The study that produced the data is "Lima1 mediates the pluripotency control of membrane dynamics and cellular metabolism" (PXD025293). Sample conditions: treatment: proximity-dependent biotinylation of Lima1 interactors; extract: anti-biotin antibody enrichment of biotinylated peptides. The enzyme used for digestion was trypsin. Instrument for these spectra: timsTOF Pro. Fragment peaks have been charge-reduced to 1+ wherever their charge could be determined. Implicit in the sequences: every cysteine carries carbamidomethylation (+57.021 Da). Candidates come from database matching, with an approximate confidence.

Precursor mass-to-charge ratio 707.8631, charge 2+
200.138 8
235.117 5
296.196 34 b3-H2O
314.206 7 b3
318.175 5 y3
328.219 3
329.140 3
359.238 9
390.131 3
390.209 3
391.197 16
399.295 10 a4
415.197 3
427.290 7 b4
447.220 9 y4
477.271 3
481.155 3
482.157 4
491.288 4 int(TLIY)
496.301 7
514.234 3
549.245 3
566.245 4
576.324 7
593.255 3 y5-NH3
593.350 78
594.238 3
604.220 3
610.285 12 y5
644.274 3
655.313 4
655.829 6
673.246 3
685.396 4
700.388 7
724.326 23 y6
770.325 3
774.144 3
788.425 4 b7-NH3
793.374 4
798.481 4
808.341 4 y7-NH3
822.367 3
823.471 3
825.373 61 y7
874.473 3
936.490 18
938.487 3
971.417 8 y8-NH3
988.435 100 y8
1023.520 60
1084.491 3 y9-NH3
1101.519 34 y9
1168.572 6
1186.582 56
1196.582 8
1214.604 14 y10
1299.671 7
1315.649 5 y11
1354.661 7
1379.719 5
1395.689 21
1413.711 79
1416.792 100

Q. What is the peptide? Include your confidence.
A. VTLIYTNYENGK 0.99

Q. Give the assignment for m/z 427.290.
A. Assignment for m/z 427.290: b4, i.e. the first 4 residues (VTLI), charge 1+.

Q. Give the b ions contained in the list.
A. b3 and b4.

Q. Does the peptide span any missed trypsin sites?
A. None were missed.